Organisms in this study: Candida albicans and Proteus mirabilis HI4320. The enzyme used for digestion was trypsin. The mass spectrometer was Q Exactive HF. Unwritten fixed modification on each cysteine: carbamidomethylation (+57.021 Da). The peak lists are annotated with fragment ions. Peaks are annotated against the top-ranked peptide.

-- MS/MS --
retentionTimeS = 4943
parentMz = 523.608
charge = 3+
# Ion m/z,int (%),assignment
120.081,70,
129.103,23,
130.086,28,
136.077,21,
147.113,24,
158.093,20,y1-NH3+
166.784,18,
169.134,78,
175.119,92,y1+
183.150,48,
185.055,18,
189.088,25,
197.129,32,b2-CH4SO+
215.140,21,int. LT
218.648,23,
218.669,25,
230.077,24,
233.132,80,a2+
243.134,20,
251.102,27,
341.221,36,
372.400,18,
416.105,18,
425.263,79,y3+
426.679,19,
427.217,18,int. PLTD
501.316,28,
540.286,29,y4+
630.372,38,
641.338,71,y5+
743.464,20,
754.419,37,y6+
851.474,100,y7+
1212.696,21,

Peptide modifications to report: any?
Yep: oxidation on M1.

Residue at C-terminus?
Arginine (R)

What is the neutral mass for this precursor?
1567.802 Da; that is (m/z − 1.00728) times 3.

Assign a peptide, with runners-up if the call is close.
M[Oxidation]IDTQLPLTDLHR
Estimated confidence: very strong, 99%

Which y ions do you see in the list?
y1, y3, y4, y5, y6 and y7.